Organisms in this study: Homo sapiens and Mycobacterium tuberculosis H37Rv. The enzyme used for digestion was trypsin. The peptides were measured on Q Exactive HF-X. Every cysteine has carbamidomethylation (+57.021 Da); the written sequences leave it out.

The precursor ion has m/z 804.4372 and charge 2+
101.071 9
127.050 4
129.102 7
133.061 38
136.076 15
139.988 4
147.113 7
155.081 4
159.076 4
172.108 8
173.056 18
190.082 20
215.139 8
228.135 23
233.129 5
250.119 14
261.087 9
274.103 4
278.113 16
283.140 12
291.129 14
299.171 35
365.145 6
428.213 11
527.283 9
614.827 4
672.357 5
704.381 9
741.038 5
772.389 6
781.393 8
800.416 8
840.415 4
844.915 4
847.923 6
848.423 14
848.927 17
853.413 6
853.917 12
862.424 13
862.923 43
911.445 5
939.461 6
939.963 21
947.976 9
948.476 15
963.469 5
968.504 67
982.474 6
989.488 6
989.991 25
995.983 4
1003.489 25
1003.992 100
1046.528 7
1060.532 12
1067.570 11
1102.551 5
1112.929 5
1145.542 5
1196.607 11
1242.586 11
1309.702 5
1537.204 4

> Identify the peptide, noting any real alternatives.
INAIEVPAGAGPELEK (confidence 99%)

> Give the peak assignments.
968.504: y10
299.171: b3
228.135: b2
283.140: int. GAGP
428.213: int. NAIE
1196.607: y12
1067.570: y11
800.416: y8
147.113: y1
129.102: y1-H2O
1309.702: y13
672.357: y6

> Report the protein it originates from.
Heme oxygenase (mycobilin-producing) (mhuD, P9WKH3, Mycobacterium tuberculosis), residues 6 to 21.

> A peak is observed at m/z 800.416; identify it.
It is y8 at m/z 800.416: the last 8 residues (GAGPELEK), charge 1+.

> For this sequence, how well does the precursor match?
From the calculated m/z, 804.4356, an error of +2.0 ppm follows.